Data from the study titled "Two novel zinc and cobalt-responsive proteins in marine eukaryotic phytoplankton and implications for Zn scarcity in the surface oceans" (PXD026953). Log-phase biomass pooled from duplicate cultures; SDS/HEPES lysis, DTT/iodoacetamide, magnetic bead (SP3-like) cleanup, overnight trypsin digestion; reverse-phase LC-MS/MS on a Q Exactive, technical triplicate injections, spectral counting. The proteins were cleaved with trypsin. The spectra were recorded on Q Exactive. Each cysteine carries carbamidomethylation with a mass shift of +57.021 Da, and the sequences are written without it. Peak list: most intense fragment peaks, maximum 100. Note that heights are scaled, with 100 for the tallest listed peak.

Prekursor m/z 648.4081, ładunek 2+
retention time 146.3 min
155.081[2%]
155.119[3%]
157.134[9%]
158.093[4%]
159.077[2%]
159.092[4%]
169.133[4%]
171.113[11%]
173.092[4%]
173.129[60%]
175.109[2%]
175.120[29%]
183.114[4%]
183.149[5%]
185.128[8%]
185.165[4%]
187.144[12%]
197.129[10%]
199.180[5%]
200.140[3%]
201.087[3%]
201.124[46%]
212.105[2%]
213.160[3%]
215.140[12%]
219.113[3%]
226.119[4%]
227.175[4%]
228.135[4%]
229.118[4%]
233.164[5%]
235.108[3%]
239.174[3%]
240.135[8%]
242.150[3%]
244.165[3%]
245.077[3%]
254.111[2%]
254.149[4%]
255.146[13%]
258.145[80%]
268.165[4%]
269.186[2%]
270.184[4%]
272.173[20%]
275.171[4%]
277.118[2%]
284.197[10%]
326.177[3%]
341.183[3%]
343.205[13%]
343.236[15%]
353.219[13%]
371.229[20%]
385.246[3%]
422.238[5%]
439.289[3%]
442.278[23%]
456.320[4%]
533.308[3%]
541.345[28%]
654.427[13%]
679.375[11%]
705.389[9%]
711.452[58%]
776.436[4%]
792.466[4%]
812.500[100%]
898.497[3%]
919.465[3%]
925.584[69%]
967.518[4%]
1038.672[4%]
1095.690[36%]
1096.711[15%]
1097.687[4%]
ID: SLGLLTGLVVAPR, confident
Formula: C59H106N16O16; Calculated mass: 1294.7973 Da; Mass error: +3.4 ppm; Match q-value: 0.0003; Protein match: Cytochrome b561 bacterial/Ni-hydrogenase domain-containing protein (THAPSDRAFT_9405, B8CB86)
Annotation: 158.093 = y1-NH3, 159.077 = internal TG, 171.113 = internal LG, 173.129 = a2, 175.120 = y1, 183.114 = b2-H2O, 185.165 = internal LV-CO, 187.144 = internal LT-CO, 197.129 = internal LT-H2O, 199.180 = internal LL-CO, 201.124 = b2, 213.160 = internal LV, 215.140 = internal LT, 227.175 = internal LL, 240.135 = b3-H2O, 255.146 = y2-NH3, 258.145 = b3, 268.165 = internal VAP, 270.184 = internal GLV, 272.173 = y2, 284.197 = internal LGL, 343.205 = y3, 343.236 = a4, 353.219 = b4-H2O, 371.229 = b4, 385.246 = internal GLLT, 442.278 = y4, 541.345 = y5, 654.427 = y6, 711.452 = y7, 812.500 = y8, 925.584 = y9, 1038.672 = y10, 1095.690 = y11